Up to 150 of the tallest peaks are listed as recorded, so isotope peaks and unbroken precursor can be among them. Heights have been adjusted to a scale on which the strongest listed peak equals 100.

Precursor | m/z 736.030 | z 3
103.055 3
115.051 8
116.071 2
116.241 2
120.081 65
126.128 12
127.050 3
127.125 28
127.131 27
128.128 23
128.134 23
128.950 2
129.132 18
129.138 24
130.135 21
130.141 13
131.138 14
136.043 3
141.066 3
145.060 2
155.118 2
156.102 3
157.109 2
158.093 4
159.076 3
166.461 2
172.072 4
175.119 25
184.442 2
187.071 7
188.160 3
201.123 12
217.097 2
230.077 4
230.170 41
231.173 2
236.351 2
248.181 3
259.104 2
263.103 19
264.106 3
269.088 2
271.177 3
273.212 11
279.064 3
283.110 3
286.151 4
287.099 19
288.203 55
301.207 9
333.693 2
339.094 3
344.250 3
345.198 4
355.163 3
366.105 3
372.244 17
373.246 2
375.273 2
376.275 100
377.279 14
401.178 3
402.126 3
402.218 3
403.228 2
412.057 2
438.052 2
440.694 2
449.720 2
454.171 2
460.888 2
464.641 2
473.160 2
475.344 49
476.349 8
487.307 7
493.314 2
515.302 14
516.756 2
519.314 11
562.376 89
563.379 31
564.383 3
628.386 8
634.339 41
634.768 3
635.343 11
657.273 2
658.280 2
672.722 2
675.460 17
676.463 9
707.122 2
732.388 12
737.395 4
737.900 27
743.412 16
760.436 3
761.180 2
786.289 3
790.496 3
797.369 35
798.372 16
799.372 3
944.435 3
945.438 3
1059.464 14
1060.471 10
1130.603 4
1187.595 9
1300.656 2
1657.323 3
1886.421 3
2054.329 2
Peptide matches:
1. (+229.16)-AAFDM(+31.99)FDADGGGDISVK(+229.16) [0.90]
Theoretical neutral mass: 2205.0665 Da
Bond coverage: 11 of 16
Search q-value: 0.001
Source protein: Troponin C, skeletal muscle (Tnnc2, P20801)
Residues: 22-38
Protein's organism: Mus musculus
Interpreted peaks: internal GG at 115.05; imm(F) at 120.08; reporter ion at 126.13; reporter ion at 127.13; reporter ion at 127.13; reporter ion at 128.13; reporter ion at 128.13; reporter ion at 129.13; reporter ion at 129.14; reporter ion at 130.14; reporter ion at 130.14; reporter ion at 131.14; internal DA-CO at 159.08; internal GGG at 172.07; internal DA at 187.07; internal IS at 201.12; internal DGG at 230.08; cleaved tag at 230.17; cleaved tag M+1 at 231.17; internal FD at 263.10; internal FD M+1 at 264.11; a1 at 273.21; internal DM(+31.99) at 279.06; internal DGGG at 287.10; b1 at 301.21; a2 at 344.25; b2 at 372.24; b2 M+1 at 373.25; y1 at 376.28; y1 M+1 at 377.28; y2 at 475.34; y2 M+1 at 476.35; b3 at 519.31; y3 at 562.38; y3 M+1 at 563.38; y3 M+2 at 564.38; b4 at 634.34; b4 M+1 at 635.34; y4 at 675.46; y4 M+1 at 676.46; b5 at 797.37; b5 M+1 at 798.37; b5 M+2 at 799.37; b6 at 944.44; b7 at 1059.46; b7 M+1 at 1060.47

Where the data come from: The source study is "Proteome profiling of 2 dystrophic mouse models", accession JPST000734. Biological source: Mus musculus. Recorded for this sample: strain: C57BL/6 background; material: tibialis anterior muscle; health: mixed: healthy and Duchenne muscular dystrophy models; time: 16 weeks of age; multiplexed genotypes: wild type, mdx, mdx52 (3 mice each); fraction: IEF fraction 05. Proteolytic enzyme: trypsin. Acquisition: HCD on Q Exactive.